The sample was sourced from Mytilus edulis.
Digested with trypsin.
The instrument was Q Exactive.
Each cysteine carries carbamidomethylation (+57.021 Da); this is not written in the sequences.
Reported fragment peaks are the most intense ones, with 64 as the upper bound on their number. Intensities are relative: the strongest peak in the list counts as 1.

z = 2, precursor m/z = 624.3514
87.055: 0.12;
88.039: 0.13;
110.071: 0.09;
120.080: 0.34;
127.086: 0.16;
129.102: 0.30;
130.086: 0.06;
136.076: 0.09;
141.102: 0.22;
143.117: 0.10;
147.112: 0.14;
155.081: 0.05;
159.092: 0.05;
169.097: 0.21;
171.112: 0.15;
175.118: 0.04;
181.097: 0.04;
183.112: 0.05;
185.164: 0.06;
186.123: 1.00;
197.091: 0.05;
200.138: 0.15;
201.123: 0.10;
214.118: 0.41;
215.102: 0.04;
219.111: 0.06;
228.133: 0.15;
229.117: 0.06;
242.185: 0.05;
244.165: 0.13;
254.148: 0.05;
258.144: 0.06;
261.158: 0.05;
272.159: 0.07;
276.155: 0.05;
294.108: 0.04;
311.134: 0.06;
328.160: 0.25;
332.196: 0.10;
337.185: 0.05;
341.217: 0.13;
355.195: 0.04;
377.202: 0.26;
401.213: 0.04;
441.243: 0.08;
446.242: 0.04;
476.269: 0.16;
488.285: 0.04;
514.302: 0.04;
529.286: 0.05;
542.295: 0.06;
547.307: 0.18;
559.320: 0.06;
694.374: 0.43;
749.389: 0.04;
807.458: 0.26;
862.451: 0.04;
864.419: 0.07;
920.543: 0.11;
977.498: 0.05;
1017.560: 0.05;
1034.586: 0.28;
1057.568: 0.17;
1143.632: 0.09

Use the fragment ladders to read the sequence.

The precursor ion at m/z 624.3514 carries charge 2+, so its neutral mass is 1246.688 Da.

y ladder, read from the C-terminal end, beginning with water plus a proton (19.018):
y1 147.112: +128.094 = K
y2 276.155: +129.043 = E
y3 377.202: +101.047 = T
y4 476.269: +99.067 = V
y5 547.307: +71.038 = A
y6 694.374: +147.067 = F
y7 807.458: +113.084 = L/I
y8 920.543: +113.085 = L/I
y9 1034.586: +114.043 = N
Whole peptide (MH+) minus the last y ion: 213.11 = a gap that fits G + R, or N + V (order open)

Here is the b series, read from the N-terminus and starting from a proton (1.007):
b2 214.118: +213.111 = a gap that fits G + R, or N + V (order open)
b3 328.160: +114.042 = N
b4 441.243: +113.083 = L/I

What the steps support is <213.111>NLLFAVTEK; they leave the rest open. Read L as L or I.

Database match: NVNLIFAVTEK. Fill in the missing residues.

- NV: calculated 213.111, observed 213.111
The peptide's calculated mass is 1246.692 Da.

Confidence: 0.99
Matched peaks: [(87.055, "a1"), (120.080, "immonium F"), (129.102, "y1-18"), (130.086, "y1-17"), (143.117, "int. AV-28"), (147.112, "y1"), (171.112, "int. AV"), (183.112, "int. VT-18"), (186.123, "a2"), (197.091, "b2-17"), (200.138, "int. NL-28"), (201.123, "int. VT"), (214.118, "b2"), (219.111, "int. FA"), (228.133, "int. NL"), (254.148, "int. AVT-18"), (258.144, "y2-18"), (261.158, "int. IF"), (272.159, "int. AVT"), (276.155, "y2"), (311.134, "b3-17"), (328.160, "b3"), (332.196, "int. IFA"), (341.217, "int. NLI"), (377.202, "y3"), (441.243, "b4"), (476.269, "y4"), (488.285, "int. NLIF"), (547.307, "y5"), (694.374, "y6"), (807.458, "y7"), (920.543, "y8"), (1017.560, "y9-17"), (1034.586, "y9")]